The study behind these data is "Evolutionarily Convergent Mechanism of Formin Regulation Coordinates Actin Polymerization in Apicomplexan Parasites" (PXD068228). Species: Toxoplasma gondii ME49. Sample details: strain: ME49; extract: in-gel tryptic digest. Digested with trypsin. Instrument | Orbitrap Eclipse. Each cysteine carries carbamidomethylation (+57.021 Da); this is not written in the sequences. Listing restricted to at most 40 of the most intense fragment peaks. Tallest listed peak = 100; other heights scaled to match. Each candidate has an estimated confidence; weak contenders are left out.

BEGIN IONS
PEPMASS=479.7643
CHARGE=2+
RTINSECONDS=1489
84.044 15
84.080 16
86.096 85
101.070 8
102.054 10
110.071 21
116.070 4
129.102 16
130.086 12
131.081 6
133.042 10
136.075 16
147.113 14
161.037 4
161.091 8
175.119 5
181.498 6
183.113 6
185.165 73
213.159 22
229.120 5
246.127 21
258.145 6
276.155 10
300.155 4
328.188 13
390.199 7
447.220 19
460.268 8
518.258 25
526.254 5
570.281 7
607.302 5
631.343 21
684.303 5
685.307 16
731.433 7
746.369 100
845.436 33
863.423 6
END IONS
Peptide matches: {"IVDLAGNEK": 0.99}
Modified residues: none
Intensity explained: 74%
Peak annotations:
ion	m/z
y7	746.37
imm. L/I	86.10
a2	185.17
y8	845.44
y5	518.26
b2	213.16
y6	631.34
y4	447.22
y1-H2O	129.10
imm. K-NH3	84.08
imm. E-H2O	84.04
y1	147.11
b3	328.19
y1-NH3	130.09
imm. E	102.05
y2	276.16
y3	390.20
y2-H2O	258.15
int(DL)	229.12
int(DLA)	300.16